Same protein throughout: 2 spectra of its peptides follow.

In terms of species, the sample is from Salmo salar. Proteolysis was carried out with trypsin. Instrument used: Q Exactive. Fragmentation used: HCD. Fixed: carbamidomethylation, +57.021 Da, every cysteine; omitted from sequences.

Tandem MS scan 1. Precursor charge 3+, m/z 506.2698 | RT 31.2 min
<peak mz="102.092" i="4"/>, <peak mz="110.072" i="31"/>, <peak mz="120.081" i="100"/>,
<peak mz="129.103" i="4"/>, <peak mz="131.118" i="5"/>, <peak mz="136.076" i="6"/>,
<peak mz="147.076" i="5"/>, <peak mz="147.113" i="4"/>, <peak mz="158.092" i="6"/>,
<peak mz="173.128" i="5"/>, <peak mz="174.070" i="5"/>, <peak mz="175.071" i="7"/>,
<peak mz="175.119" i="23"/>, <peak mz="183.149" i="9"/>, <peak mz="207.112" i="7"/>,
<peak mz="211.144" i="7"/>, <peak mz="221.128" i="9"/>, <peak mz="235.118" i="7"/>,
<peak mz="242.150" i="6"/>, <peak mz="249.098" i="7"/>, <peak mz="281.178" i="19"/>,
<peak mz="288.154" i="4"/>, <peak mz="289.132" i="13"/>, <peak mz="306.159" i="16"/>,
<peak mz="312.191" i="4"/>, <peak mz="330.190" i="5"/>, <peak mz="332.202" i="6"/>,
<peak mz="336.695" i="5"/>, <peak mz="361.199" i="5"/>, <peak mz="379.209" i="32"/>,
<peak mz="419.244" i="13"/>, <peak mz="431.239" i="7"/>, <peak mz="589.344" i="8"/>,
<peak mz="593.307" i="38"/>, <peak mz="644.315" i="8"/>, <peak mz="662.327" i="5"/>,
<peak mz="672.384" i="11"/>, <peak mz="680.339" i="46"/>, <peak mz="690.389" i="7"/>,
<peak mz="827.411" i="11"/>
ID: LQHPLTFSSSIMR [confident]
Annotation:
<peak mz="102.092" i="4"/> <?>, <peak mz="110.072" i="31"/> <immonium H>, <peak mz="120.081" i="100"/> <immonium F>,
<peak mz="129.103" i="4"/> <?>, <peak mz="131.118" i="5"/> <?>, <peak mz="136.076" i="6"/> <?>,
<peak mz="147.076" i="5"/> <int(SS-CO)>, <peak mz="147.113" i="4"/> <?>, <peak mz="158.092" i="6"/> <y1-NH3>,
<peak mz="173.128" i="5"/> <?>, <peak mz="174.070" i="5"/> <?>, <peak mz="175.071" i="7"/> <int(SS)>,
<peak mz="175.119" i="23"/> <y1>, <peak mz="183.149" i="9"/> <int(PL-CO)>, <peak mz="207.112" i="7"/> <?>,
<peak mz="211.144" i="7"/> <int(PL)>, <peak mz="221.128" i="9"/> <?>, <peak mz="235.118" i="7"/> <int(HP)>,
<peak mz="242.150" i="6"/> <b2>, <peak mz="249.098" i="7"/> <?>, <peak mz="281.178" i="19"/> <?>,
<peak mz="288.154" i="4"/> <y5-H2O 2+>, <peak mz="289.132" i="13"/> <y2-NH3>, <peak mz="306.159" i="16"/> <y2>,
<peak mz="312.191" i="4"/> <int(PLT)>, <peak mz="330.190" i="5"/> <?>, <peak mz="332.202" i="6"/> <?>,
<peak mz="336.695" i="5"/> <b6-H2O 2+>, <peak mz="361.199" i="5"/> <b3-H2O>, <peak mz="379.209" i="32"/> <b3>,
<peak mz="419.244" i="13"/> <y3>, <peak mz="431.239" i="7"/> <?>, <peak mz="589.344" i="8"/> <b5>,
<peak mz="593.307" i="38"/> <y5>, <peak mz="644.315" i="8"/> <?>, <peak mz="662.327" i="5"/> <y6-H2O>,
<peak mz="672.384" i="11"/> <b6-H2O>, <peak mz="680.339" i="46"/> <y6>, <peak mz="690.389" i="7"/> <b6>,
<peak mz="827.411" i="11"/> <y7>

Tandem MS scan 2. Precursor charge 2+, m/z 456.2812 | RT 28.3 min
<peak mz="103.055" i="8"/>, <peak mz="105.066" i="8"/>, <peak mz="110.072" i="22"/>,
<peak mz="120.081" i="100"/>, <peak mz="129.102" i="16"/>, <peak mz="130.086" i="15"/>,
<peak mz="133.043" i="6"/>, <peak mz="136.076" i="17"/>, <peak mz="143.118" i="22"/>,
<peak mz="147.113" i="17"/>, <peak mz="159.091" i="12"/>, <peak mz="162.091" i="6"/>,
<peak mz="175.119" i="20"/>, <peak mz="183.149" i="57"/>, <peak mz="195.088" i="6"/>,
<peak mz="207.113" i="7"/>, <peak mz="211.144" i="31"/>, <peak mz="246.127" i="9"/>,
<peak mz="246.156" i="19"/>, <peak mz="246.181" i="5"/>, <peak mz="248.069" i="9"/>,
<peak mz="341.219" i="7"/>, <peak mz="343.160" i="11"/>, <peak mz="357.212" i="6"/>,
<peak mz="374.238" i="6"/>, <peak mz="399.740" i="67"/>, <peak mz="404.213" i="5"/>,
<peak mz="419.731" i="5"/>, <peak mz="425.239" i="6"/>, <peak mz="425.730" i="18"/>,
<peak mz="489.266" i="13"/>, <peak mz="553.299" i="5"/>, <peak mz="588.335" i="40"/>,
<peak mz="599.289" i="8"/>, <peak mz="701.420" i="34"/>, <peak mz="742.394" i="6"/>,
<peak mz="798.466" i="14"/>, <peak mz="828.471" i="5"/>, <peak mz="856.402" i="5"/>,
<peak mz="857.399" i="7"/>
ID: IPLVDQVK [confident]
Annotation:
<peak mz="103.055" i="8"/> <?>, <peak mz="105.066" i="8"/> <?>, <peak mz="110.072" i="22"/> <?>,
<peak mz="120.081" i="100"/> <?>, <peak mz="129.102" i="16"/> <y1-H2O>, <peak mz="130.086" i="15"/> <y1-NH3>,
<peak mz="133.043" i="6"/> <?>, <peak mz="136.076" i="17"/> <?>, <peak mz="143.118" i="22"/> <?>,
<peak mz="147.113" i="17"/> <y1>, <peak mz="159.091" i="12"/> <?>, <peak mz="162.091" i="6"/> <?>,
<peak mz="175.119" i="20"/> <?>, <peak mz="183.149" i="57"/> <a2>, <peak mz="195.088" i="6"/> <?>,
<peak mz="207.113" i="7"/> <?>, <peak mz="211.144" i="31"/> <b2>, <peak mz="246.127" i="9"/> <?>,
<peak mz="246.156" i="19"/> <?>, <peak mz="246.181" i="5"/> <y2>, <peak mz="248.069" i="9"/> <?>,
<peak mz="341.219" i="7"/> <?>, <peak mz="343.160" i="11"/> <int(VDQ)>, <peak mz="357.212" i="6"/> <y3-NH3>,
<peak mz="374.238" i="6"/> <y3>, <peak mz="399.740" i="67"/> <y7 2+>, <peak mz="404.213" i="5"/> <?>,
<peak mz="419.731" i="5"/> <?>, <peak mz="425.239" i="6"/> <int(PLVD)>, <peak mz="425.730" i="18"/> <?>,
<peak mz="489.266" i="13"/> <y4>, <peak mz="553.299" i="5"/> <int(PLVDQ)>, <peak mz="588.335" i="40"/> <y5>,
<peak mz="599.289" i="8"/> <?>, <peak mz="701.420" i="34"/> <y6>, <peak mz="742.394" i="6"/> <?>,
<peak mz="798.466" i="14"/> <y7>, <peak mz="828.471" i="5"/> <?>, <peak mz="856.402" i="5"/> <?>,
<peak mz="857.399" i="7"/> <?>

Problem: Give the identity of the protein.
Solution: trypsin (LOC106605721, A0ABM3EUG9).

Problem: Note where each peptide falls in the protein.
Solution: LQHPLTFSSSIMR (468-480), IPLVDQVK (518-525).

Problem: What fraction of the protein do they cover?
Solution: Coverage: 21 of 614 residues, 3%.